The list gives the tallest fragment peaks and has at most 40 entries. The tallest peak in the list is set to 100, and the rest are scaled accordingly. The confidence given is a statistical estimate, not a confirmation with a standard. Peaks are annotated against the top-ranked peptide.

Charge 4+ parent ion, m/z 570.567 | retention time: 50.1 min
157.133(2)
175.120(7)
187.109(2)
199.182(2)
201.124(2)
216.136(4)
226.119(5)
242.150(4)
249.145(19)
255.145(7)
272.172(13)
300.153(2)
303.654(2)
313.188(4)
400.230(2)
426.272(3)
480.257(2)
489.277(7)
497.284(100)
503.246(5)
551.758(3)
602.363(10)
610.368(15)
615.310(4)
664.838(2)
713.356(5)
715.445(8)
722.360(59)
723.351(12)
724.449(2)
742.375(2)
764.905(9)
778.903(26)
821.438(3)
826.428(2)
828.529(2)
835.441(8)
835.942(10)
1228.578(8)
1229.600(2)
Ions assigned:
y1 +R 175.120
y2 +P 272.172
y3 +Q 400.230
y4 +P 497.284
y4²⁺ 249.145
y5 +L 610.368
b2 +SK 216.136
b5 +ATD 503.246
b10²⁺ 551.758
b12²⁺ +IL 664.838
b13²⁺ +D 722.360
b14²⁺ +I 778.903
b15²⁺ +L 835.441
y2-NH3 255.145
y4-NH3 480.257
b13-H2O²⁺ 713.356
b15-H2O²⁺ 826.428
internal PQ 226.119
b15²⁺ 13C 835.942
First choice: SKATDQAEDRILDILLPQPR
Match confidence: confident
PTMs: none
Share of listed intensity explained: 76%
Bond coverage: 11 of 19
Measured neutral mass: 2278.239 Da
Order not shown by the fragments: S1-K2, A3-D5, Q6-R10
Further peaks fit a co-eluting peptide: GLAALLIGSVAR/2 at m/z 570.86, with b3 242.150, b4 313.188, b5 426.272, y5 489.277, y6 602.363, y7 715.445, y8 828.529

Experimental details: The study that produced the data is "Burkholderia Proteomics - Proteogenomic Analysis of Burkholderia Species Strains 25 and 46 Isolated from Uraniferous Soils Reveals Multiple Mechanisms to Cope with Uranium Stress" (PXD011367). The sample was obtained from Burkholderia sp. H5.7(2011). Sample conditions: strain: SRS-46; genome: SAMN08567954; material: cells; treatment: untreated (no uranium); dose: 0 µM uranium; time: 1 day; medium: 4 M medium with 0.04% yeast extract. The enzyme used for digestion was trypsin. The instrument was Q Exactive.